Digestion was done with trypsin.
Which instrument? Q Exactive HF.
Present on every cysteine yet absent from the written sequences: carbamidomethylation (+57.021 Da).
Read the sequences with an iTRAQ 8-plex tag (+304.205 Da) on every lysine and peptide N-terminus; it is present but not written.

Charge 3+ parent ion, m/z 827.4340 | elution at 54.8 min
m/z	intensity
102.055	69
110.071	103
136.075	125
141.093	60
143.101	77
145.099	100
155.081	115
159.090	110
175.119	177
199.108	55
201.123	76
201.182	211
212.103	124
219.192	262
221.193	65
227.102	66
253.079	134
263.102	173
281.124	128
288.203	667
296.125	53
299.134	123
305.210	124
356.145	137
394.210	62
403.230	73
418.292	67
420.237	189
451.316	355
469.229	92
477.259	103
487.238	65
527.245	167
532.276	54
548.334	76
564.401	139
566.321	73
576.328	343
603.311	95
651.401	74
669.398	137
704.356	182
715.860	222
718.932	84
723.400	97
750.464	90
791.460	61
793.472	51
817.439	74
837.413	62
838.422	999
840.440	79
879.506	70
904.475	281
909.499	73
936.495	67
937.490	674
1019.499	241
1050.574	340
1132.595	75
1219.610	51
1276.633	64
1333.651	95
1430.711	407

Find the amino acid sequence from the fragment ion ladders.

For the precursor at m/z 827.4340 in charge state 3+, the neutral mass is 2479.280 Da.

y-ion series, C-terminus onward, starting at 19.018 (water plus a proton):
y1 175.119: +156.101 = R
y2 288.203: +113.084 = L/I
y3 403.230: +115.027 = D
y4 532.276: +129.046 = E
y5 603.311: +71.035 = A
y6 704.356: +101.045 = T
y7 817.439: +113.083 = L/I
y8 904.475: +87.036 = S
y9 1019.499: +115.024 = D
y10 1132.595: +113.096 = L/I
y11 1219.610: +87.015 = S
y12 1276.633: +57.023 = G
y13 1333.651: +57.018 = G
y14 1430.711: +97.060 = P
Remaining mass between the last y ion and MH+: 1049.58 = a stretch that the mass alone does not identify

b series read N-terminus first; origin at a proton (1.007):
b1 420.237: +419.230 = D with the terminal +304.21
b2 477.259: +57.022 = G
b3 576.328: +99.069 = V
b4 723.400: +147.072 = F
b5 838.422: +115.022 = D
b6 937.490: +99.068 = V
b7 1050.574: +113.084 = L/I

The match is DGVFDVIPGGSLDSLTAEDLR (calculated mass 2479.275 Da). The masses do not tell L from I, so that choice is not read from the ladders.

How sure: 99%
Ions assigned:
m/z 838.422: b5
m/z 937.490: b6
m/z 288.203: y2
m/z 1430.711: y14
m/z 576.328: b3
m/z 1050.574: b7
m/z 904.475: y8
m/z 1019.499: y9
m/z 715.860: y14^2
m/z 420.237: b1
m/z 704.356: y6
m/z 175.119: y1
m/z 263.102: int. FD
m/z 527.245: int. PGGSLD
m/z 305.210: intact tag
m/z 212.103: int. PGG
m/z 299.134: int. PGGS
m/z 155.081: int. PG
m/z 477.259: b2
m/z 723.400: b4
m/z 1333.651: y13
m/z 603.311: y5
m/z 548.334: a3
m/z 201.123: int. SL
m/z 1132.595: y10
m/z 817.439: y7
m/z 403.230: y3
m/z 909.499: a6
m/z 102.055: Imm-E
m/z 1276.633: y12
m/z 532.276: y4
m/z 1219.610: y11